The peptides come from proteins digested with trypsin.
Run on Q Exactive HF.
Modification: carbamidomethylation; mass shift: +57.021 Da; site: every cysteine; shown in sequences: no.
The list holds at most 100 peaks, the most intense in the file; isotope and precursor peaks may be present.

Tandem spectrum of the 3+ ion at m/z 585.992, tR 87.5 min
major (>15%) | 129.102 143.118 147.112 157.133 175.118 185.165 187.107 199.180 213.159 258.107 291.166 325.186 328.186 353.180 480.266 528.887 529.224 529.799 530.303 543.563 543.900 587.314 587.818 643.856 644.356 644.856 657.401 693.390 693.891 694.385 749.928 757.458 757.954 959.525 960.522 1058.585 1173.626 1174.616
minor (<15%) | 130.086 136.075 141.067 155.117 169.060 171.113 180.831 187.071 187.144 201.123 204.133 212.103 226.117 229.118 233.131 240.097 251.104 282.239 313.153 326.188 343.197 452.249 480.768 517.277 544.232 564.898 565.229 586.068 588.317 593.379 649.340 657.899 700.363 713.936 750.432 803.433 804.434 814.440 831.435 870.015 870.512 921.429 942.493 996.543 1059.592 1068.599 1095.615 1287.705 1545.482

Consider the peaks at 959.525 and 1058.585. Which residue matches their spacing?
They sit 99.060 apart, and that matches valine (V) (residue mass 99.068).

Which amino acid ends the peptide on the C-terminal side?
Lysine, symbol K.

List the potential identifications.
EGAIVIDVGVNRLESGK, probability 0.99

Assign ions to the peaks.
129.102: y(1)-H2O; 130.086: y(1)-NH3; 147.112: y(1); 169.060: b(2)-H2O; 185.165: internal IV-CO; 187.071: b(2); 187.107: y(2)-NH3; 201.123: internal ID-CO; 204.133: y(2); 213.159: internal IV; 229.118: internal ID; 240.097: b(3)-H2O; 258.107: b(3); 291.166: y(3); 328.186: internal VID; 353.180: b(4)-H2O; 452.249: b(5)-H2O; 480.266: y(9)++; 480.768: y(9)++ isotope; 529.799: y(10)++; 530.303: y(10)++ isotope; 643.856: y(12)++; 644.356: y(12)++ isotope; 644.856: y(12)++ 2nd isotope; 693.390: y(13)++; 693.891: y(13)++ isotope; 749.928: y(14)++; 750.432: y(14)++ isotope; 803.433: y(7); 804.434: y(7) isotope; 942.493: y(9)-NH3; 959.525: y(9); 960.522: y(9) isotope; 1058.585: y(10); 1059.592: y(10) isotope; 1173.626: y(11)

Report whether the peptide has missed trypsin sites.
1: after R12.

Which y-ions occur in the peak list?
y1, y2, y3, y7, y9, y10, y11, y12, y13 and y14.